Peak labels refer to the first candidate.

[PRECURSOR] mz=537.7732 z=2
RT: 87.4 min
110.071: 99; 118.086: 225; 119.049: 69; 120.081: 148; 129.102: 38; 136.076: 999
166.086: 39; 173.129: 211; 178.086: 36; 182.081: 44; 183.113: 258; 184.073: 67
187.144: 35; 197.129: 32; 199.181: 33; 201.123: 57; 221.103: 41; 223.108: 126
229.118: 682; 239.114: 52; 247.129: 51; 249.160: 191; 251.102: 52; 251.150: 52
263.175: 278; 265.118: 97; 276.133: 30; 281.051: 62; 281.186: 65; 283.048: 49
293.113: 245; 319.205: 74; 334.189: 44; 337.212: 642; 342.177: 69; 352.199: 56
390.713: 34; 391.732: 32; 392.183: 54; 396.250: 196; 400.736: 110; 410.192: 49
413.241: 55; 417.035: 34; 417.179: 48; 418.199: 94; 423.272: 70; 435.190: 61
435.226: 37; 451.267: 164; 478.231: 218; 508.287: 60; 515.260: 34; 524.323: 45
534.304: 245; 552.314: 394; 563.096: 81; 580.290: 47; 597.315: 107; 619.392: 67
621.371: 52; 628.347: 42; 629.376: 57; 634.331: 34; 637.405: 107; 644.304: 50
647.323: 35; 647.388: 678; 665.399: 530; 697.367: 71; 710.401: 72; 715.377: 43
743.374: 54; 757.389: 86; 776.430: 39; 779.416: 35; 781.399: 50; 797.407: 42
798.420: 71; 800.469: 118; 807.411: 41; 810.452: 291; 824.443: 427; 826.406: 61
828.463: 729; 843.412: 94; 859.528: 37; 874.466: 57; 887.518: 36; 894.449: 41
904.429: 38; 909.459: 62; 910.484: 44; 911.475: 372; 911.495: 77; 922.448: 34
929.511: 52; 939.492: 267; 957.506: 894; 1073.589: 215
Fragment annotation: F immonium (120.08); Y immonium (136.08); y1 (166.09); a2 (223.11); b2 (251.10); y2-H2O (276.13); b4 (478.23); y4-NH3 (580.29); y4 (597.32); b5 (634.33); y5 (710.40); b6 (781.40); y6-NH3 (807.41); y6 (824.44); y7-NH3 (894.45); b7 (909.46); y7 (911.48)
Best match: YSNIRFQF
Confidence: firm, 99%
Formula: C51H71N13O13
Bonds covered: 7 of 7
Observed mass: 1073.532 Da
Order not shown by the fragments: none
Looks chimeric with: SLLHTIYEV (2+, m/z 537.80): y1 (118.09); b2 (201.12); y2 (247.13); y3 (410.19); b4 (451.27); b5 (552.31); b6 (665.40); b7 (828.46); y7 (874.47); b8 (957.51)

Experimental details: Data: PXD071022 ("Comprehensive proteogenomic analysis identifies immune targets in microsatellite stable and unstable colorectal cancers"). Taxon: Homo sapiens. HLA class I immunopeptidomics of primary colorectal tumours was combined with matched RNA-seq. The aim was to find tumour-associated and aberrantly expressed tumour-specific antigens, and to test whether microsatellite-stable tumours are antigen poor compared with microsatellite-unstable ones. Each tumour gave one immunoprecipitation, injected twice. The peptides under study were measured in the absence of a protease digestion step. Acquisition was done on Orbitrap Ascend.